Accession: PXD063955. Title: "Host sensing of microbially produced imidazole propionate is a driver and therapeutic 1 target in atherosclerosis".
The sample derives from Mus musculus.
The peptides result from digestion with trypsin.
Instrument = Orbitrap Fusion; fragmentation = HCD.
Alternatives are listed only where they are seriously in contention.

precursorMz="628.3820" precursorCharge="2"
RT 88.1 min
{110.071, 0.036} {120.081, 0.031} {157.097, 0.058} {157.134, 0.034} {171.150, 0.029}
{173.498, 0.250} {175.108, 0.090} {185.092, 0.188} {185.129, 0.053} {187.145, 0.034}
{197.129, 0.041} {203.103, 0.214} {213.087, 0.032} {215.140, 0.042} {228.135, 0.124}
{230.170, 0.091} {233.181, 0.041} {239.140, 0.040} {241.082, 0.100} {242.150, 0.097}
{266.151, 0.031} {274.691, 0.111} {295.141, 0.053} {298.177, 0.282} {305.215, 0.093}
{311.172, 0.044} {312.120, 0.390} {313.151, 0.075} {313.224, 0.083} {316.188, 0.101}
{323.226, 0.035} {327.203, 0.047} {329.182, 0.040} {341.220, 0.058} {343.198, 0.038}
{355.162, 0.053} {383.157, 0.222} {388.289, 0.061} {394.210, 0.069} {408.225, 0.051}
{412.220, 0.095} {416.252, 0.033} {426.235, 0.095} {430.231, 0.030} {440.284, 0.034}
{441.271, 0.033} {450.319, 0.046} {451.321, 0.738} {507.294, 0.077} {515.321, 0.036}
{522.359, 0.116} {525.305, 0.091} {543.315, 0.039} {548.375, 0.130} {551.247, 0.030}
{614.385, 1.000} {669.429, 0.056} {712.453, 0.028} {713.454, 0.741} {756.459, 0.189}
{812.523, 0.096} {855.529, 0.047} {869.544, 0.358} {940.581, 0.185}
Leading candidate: TITLNVYK(tmtpro) (prob. 90%); TITNLVYK(tmtpro) (prob. 5%)
These differ by one swap of neighbours.
PTMs: a TMTpro tag on K8
Formula: C52[13C]7H99N11[15N]2O16
Calculated mass: 1254.7508 Da
Precursor mass error: -1.1 ppm
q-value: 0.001
Source protein: Protein CLEC16A (Clec16a, Q80U30)
Organism: Mus musculus
Order taken from the database: T1-I2, L4-N5
Ions assigned, assuming the first: y1 +K(tmtpro) at 451.321; y2 +Y at 614.385; y3 +V at 713.454; y5 +LN at 940.581; b2 +TI at 215.140; b3 +T at 316.188; b5 +LN at 543.315; b2-H2O at 197.129; b3-H2O at 298.177; b5-H2O at 525.305; a2 at 187.145; a5 at 515.321; internal LN at 228.135; internal TLN-H2O at 311.172; internal LNV at 327.203; internal TLN at 329.182; intact tag at 305.215